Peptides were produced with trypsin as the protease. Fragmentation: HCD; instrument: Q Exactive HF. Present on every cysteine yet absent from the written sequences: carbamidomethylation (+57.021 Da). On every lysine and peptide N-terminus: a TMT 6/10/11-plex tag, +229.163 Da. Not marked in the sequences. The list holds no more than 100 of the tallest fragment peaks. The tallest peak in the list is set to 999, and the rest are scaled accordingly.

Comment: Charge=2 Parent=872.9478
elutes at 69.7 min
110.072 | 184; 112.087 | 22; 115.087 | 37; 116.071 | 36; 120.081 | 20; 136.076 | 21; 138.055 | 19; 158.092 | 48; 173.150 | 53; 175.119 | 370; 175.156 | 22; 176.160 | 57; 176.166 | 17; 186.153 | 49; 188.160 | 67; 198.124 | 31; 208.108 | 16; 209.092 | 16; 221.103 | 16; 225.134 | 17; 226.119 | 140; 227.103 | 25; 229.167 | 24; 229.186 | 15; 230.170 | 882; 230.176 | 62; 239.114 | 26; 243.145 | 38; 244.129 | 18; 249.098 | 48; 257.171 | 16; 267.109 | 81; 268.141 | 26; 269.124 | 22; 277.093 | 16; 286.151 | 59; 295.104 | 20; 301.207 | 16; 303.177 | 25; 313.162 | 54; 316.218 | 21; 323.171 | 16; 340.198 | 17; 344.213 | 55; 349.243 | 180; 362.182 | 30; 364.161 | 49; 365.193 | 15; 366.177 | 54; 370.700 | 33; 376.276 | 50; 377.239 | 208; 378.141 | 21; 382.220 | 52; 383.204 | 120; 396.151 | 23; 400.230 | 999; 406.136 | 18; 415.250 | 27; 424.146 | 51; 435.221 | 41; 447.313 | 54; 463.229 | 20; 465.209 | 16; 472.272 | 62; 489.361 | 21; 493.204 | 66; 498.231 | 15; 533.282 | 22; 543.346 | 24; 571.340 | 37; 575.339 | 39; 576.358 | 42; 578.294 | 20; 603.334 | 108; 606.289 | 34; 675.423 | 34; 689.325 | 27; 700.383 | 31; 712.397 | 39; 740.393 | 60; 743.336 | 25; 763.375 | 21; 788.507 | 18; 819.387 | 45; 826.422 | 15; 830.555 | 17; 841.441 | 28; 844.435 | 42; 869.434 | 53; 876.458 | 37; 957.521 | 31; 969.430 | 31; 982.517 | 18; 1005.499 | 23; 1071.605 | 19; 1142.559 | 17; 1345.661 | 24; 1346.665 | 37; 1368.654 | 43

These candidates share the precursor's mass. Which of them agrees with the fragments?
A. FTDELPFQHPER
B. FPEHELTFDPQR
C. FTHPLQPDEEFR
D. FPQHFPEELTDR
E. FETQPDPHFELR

B, peptide FPEHELTFDPQR. The b and y ion matches total 3 for A, 14 for B, 4 for C, 3 for D and 3 for E.

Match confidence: very strong
Annotation: 110.072 Imm-H; 112.087 Imm-R-17; 120.081 Imm-F; 158.092 y1-17; 175.119 y1; 198.124 int. PQ-28; 209.092 int. PE-18; 226.119 int. PQ; 227.103 int. PE; 230.170 tag ion; 239.114 int. EH-28; 249.098 int. EH-18; 267.109 int. EH; 286.151 y2-17; 303.177 y2; 349.243 a1; 364.161 int. PEH; 377.239 b1; 378.141 int. EHE-18; 382.220 y3-18; 383.204 y3-17; 396.151 int. EHE; 400.230 y3; 493.204 int. PEHE; 498.231 y4-17; 533.282 b7-18^2; 575.339 a3; 603.334 b3; 606.289 int. PEHEL; 712.397 a4; 740.393 b4; 763.375 y6; 841.441 a5; 869.434 b5; 876.458 y7; 982.517 b6; 1005.499 y8; 1142.559 y9; 1345.661 b9; 1346.665 b9 13C; 1368.654 y11